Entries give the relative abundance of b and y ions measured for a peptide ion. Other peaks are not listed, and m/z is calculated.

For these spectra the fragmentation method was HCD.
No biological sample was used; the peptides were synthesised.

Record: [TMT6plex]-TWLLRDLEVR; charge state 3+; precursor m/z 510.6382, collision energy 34
[628.864, 100%] [b8^2];[274.187, 80%] [y2];[175.119, 22%] [y1];[507.800, 22%] [b6^2]
[517.297, 12%] [b2];[630.381, 12%] [b3];[516.314, 10%] [y4];[678.398, 10%] [b9^2]
[450.287, 7%] [b5^2];[564.342, 7%] [b7^2];[631.341, 7%] [y5];[331.218, 2%] [b1]
[403.230, 2%] [y3];[600.348, 2%] [y9^2]

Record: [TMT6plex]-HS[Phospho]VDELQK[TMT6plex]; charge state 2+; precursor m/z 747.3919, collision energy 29
[367.229, 100%] [b1];[746.461, 85%] [y4];[376.276, 82%] [y1];[861.488, 62%] [y5]
[960.556, 51%] [y6];[504.334, 50%] [y2];[617.418, 40%] [y3];[534.227, 20%] [b2]
[1118.508, 13%] [b7];[877.365, 12%] [b5]

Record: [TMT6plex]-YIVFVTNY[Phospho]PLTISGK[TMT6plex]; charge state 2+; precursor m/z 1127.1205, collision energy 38
[393.234, 100%] [b1];[506.318, 99%] [b2];[605.386, 98%] [b3];[752.454, 73%] [b4]
[520.329, 67%] [y3];[944.598, 54%] [y7];[433.297, 38%] [y2];[851.523, 36%] [b5]
[633.413, 24%] [y4];[734.461, 23%] [y5];[376.276, 22%] [y1];[952.570, 13%] [b6]
[1402.718, 10%] [y10];[1066.613, 9%] [b7];[1309.643, 8%] [b8];[1187.627, 6%] [y8]
[1301.670, 5%] [y9];[1501.786, 4%] [y11];[1648.855, 4%] [y12];[847.545, 3%] [y6]
[1747.923, 2%] [y13];[472.803, 1%] [y7^2]

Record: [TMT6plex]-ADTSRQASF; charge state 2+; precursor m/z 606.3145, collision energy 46
[416.234, 100%] [b2];[517.282, 64%] [b3];[796.395, 64%] [y7];[604.314, 49%] [b4]
[166.086, 39%] [y1];[380.711, 26%] [b5^2];[301.207, 25%] [b1];[760.415, 24%] [b5]
[253.118, 22%] [y2];[911.422, 11%] [y8];[695.347, 10%] [y6];[608.315, 7%] [y5]
[444.740, 6%] [b6^2];[456.215, 6%] [y8^2];[523.775, 6%] [b8^2];[480.259, 3%] [b7^2]

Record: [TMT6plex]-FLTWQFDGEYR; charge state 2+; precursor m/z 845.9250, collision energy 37
[524.246, 100%] [y4];[338.182, 59%] [y2];[377.239, 53%] [b1];[490.323, 36%] [b2]
[591.370, 33%] [b3];[175.119, 32%] [y1];[905.508, 20%] [b5];[1167.604, 20%] [b7]
[1314.611, 20%] [y10];[1201.527, 18%] [y9];[777.450, 15%] [b4];[1100.480, 15%] [y8]
[1353.668, 9%] [b9];[786.342, 8%] [y6];[914.400, 8%] [y7];[1052.577, 6%] [b6]
[639.273, 5%] [y5];[1516.731, 4%] [b10]

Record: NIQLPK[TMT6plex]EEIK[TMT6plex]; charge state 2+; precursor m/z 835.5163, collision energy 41
[601.381, 100%] [y6^2];[356.193, 82%] [b3];[376.276, 71%] [y1];[1201.756, 49%] [y6]
[228.134, 45%] [b2];[489.360, 34%] [y2];[657.924, 32%] [y7^2];[618.402, 27%] [y3]
[747.445, 26%] [y4];[721.953, 22%] [y8^2];[1181.673, 16%] [b8]

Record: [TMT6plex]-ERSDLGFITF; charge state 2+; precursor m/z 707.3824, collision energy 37
[517.777, 100%] [b7^2];[1034.547, 83%] [b7];[267.134, 42%] [y2];[574.319, 42%] [b8^2]
[887.478, 35%] [b6];[444.243, 34%] [b6^2];[166.086, 28%] [y1];[717.373, 27%] [b4]
[624.843, 19%] [b9^2];[1147.631, 15%] [b8];[415.732, 7%] [b5^2];[830.457, 5%] [b5]
[515.314, 4%] [b2];[602.346, 3%] [b3];[1248.679, 2%] [b9]

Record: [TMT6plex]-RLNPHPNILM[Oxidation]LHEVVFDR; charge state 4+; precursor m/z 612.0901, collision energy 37
[764.394, 100%] [y6];[635.351, 80%] [y5];[175.119, 75%] [y1];[529.806, 70%] [b7^2]
[586.349, 59%] [b8^2];[642.891, 55%] [b9^2];[716.408, 51%] [b10^2];[424.259, 49%] [b5^2]
[901.453, 47%] [y7];[353.540, 39%] [b7^3];[536.283, 37%] [y4];[451.230, 35%] [y7^2]
[847.510, 33%] [b5];[391.235, 22%] [b8^3];[772.950, 20%] [b11^2];[604.336, 18%] [b13^3]
[1014.537, 18%] [y8];[437.214, 17%] [y3];[637.359, 14%] [b14^3];[477.941, 13%] [b10^3]
[355.729, 11%] [b4^2];[307.203, 10%] [b3^2];[561.322, 10%] [b12^3];[799.922, 10%] [y13^2]
[841.480, 10%] [b12^2];[719.405, 8%] [b16^3];[428.929, 7%] [b9^3];[751.395, 7%] [y12^2]
[710.451, 6%] [b4];[290.146, 5%] [y2];[472.785, 4%] [b6^2];[1161.572, 4%] [y9]
[193.639, 3%] [b1^2];[386.271, 3%] [b1];[515.636, 3%] [b11^3];[581.290, 3%] [y9^2]
[694.374, 3%] [y11^2];[1274.656, 3%] [y10];[268.645, 2%] [y4^2];[637.832, 2%] [y10^2]

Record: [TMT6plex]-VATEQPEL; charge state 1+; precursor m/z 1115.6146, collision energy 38
[329.239, 100%] [b1];[630.366, 100%] [b4];[400.276, 86%] [b2];[501.323, 58%] [b3]
[758.425, 49%] [b5];[358.197, 18%] [y3];[261.145, 4%] [y2];[984.520, 4%] [b7]
[855.477, 2%] [b6]

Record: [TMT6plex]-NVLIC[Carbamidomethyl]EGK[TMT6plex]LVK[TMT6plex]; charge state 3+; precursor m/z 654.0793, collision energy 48
[344.213, 100%] [b1];[443.282, 74%] [b2];[556.366, 52%] [b3];[376.276, 40%] [y1]
[475.344, 19%] [y2];[669.450, 16%] [b4];[588.428, 13%] [y3];[958.523, 4%] [b6]
[501.857, 3%] [y5^2];[686.905, 3%] [b8^2];[829.480, 3%] [b5];[1015.544, 3%] [b7]
[646.394, 2%] [y7^2];[1291.781, 2%] [y7]